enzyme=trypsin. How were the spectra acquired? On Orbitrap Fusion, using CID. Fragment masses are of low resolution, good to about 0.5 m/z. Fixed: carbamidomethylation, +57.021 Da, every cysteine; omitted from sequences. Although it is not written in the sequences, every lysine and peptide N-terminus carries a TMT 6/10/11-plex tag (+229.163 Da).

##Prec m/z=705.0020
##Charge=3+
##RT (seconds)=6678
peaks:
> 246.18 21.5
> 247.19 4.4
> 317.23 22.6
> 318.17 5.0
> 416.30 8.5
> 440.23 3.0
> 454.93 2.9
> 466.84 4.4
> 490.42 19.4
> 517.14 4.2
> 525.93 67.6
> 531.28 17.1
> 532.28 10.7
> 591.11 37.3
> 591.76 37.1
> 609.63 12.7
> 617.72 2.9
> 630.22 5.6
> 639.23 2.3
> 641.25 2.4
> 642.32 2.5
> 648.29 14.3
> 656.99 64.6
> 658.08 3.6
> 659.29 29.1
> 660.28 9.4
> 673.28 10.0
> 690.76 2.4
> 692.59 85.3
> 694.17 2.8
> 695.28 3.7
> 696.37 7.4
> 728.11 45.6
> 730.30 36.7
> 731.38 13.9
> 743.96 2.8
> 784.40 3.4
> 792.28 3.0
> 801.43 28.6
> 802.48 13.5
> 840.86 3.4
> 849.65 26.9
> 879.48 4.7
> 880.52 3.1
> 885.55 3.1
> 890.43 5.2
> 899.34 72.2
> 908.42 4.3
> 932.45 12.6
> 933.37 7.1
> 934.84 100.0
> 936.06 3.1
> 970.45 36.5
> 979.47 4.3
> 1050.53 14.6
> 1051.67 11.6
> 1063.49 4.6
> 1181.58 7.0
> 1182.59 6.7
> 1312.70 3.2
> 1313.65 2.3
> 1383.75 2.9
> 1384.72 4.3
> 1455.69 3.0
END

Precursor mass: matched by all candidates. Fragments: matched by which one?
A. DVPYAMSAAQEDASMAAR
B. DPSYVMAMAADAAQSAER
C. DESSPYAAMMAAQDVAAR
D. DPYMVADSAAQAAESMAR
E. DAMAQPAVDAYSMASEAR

Candidate C. Matched ions (b and y): 2 for A, 1 for B, 18 for C, 2 for D and 3 for E.

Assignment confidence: secure
Labelled peaks:
246.18,y2
317.23,y3
416.30,y4
466.84,y9^2
490.42,b7^2
525.93,b8^2
531.28,y5
591.11,b9^2
630.22,b4-H2O
641.25,y6-H2O
642.32,y6-NH3
648.29,b4
656.99,b10^2
659.29,y6
660.28,y6 M+1
692.59,b11^2
728.11,b12^2
730.30,y7
731.38,y7 M+1
784.40,y8-NH3
801.43,y8
802.48,y8 M+1
849.65,b14^2
899.34,b15^2
908.42,b6
932.45,y9
933.37,y9 M+1
934.84,b16^2
979.47,b7
1050.53,b8
1051.67,b8 M+1
1063.49,y10
1181.58,b9
1312.70,b10
1313.65,b10 M+1
1383.75,b11